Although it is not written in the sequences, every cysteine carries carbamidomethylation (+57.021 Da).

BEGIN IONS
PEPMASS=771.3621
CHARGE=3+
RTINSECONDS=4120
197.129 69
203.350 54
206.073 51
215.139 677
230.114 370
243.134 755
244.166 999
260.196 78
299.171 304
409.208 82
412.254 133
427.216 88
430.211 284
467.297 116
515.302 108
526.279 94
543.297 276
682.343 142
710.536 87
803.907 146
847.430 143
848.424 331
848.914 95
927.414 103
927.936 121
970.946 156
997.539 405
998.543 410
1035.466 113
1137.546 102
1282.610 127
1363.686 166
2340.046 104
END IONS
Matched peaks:
- int(VP), 197.129
- a2, 215.139
- b2, 243.134
- y2, 244.166
- y4-H2O, 412.254
- y13++, 682.343
- y16++, 803.907
- y17++, 847.430
- y19++, 970.946
- y20++, 1035.466
- y13, 1363.686
Candidates, best first:
1) LEESCSGSVSSTYSHSALSVPK - good, 90%
Modifications: only the fixed ones
Precursor error: +0.3 ppm
Matched intensity: 48%
Cleavages seen: 6 of 21
Protein match: Transcriptional regulator ATRX (Atrx, Q61687)
Residues whose order the peaks leave open: L1-E2, S4-C5, G7-V9, S10-V20, P21-K22

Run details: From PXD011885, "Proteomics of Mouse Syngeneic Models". Organism of origin: Mus musculus. Conditions of this sample: strain: LLCsr; tumor type: lung cancer; extract: membrane-enriched fraction. Protease for the digest: trypsin. Acquisition details: instrument Q Exactive, fragmentation HCD.